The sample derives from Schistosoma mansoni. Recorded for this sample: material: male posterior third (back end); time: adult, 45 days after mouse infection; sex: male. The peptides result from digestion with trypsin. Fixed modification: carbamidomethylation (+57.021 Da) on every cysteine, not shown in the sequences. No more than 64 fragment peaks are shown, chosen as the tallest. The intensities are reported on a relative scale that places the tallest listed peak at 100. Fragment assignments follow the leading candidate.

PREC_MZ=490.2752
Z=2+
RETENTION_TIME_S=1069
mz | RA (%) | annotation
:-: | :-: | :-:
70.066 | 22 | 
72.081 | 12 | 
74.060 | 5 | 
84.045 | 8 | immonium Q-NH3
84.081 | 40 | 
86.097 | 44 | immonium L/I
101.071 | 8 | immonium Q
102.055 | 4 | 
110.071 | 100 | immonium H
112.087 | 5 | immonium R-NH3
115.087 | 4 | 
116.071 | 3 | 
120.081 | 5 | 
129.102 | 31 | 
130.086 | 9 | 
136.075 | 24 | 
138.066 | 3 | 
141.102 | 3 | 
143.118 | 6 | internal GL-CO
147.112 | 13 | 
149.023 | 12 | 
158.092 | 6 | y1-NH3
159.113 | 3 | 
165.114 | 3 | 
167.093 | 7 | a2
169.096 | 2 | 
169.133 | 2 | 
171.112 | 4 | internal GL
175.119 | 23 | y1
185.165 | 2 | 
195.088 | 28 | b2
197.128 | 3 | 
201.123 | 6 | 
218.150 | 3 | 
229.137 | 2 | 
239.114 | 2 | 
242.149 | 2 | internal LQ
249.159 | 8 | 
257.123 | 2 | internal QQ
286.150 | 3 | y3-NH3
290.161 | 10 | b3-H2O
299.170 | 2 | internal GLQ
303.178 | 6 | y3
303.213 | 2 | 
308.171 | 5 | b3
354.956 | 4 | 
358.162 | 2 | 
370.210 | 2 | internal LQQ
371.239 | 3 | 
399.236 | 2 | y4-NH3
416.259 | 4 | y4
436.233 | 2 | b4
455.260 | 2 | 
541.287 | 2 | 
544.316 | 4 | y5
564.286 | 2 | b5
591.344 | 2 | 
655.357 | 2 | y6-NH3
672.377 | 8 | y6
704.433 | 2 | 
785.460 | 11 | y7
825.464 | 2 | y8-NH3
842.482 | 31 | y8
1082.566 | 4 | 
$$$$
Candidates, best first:
#1 HGLQQIGAR [99%]
Chemical formula: C41H70N16O12
Theoretical neutral mass: 978.5359 Da
Intensity explained: 58%
Backbone bonds with an ion: 7 of 8
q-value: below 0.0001
Source protein: Inosine-5'-monophosphate dehydrogenase (G4V9I5)
Residues: 461-469
Residues whose order the peaks leave open: G7-A8